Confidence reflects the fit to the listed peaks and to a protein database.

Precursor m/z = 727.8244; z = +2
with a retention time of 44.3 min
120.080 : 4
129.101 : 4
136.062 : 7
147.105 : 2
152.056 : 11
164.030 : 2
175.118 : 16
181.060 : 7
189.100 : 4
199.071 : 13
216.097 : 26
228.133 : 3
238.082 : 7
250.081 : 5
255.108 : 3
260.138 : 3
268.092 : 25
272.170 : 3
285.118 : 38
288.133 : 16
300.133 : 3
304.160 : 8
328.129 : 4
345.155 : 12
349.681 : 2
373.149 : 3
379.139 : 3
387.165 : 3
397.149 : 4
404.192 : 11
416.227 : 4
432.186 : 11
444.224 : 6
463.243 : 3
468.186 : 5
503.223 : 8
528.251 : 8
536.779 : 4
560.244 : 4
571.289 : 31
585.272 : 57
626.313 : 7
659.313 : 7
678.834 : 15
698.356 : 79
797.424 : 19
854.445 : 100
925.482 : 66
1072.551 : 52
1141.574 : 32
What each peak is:
  175.118 y1 +R
  304.160 y2 +E
  528.251 y4 +SH
  585.272 y5 +G
  698.356 y6 +L
  349.681 y6(2+)
  797.424 y7 +V
  854.445 y8 +G
  925.482 y9 +A
  463.243 y9(2+)
  1072.551 y10 +F
  536.779 y10(2+)
  216.097 b2 +SQ
  1141.574 y11-H3PO4
  571.289 y11-H3PO4(2+)
  199.071 b2-NH3
  285.118 b3-H3PO4
  432.186 b4-H3PO4
  503.223 b5-H3PO4
  560.244 b6-H3PO4
  659.313 b7-H3PO4
  678.834 precursor-H3PO4(2+)
  228.133 int AGV
  120.080 imm F
Leading candidate: SQS[+79.9663]FAGVLGSHER
P(correct): 0.99
Modified residues: phosphorylation on S3 | Chemical formula: C58H92N19O23P | Calculated mass: 1453.6351 Da | Mass error: -0.6 ppm | Intensity explained: 79% | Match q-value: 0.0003 | From protein: Rho family-interacting cell polarization regulator 1 (Ripor1, Q68FE6) | Position in protein: 20-32 | Taxon: Mus musculus

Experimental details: Species sampled: Mus musculus. Recorded for this sample: strain: MMTV-PyMT tumour-derived cancer cells; material: cultured tumour epithelial cells; time: 2 days; extract: phosphopeptides (TiO2 enrichment). Digestion protease: trypsin. Instrument: Q Exactive.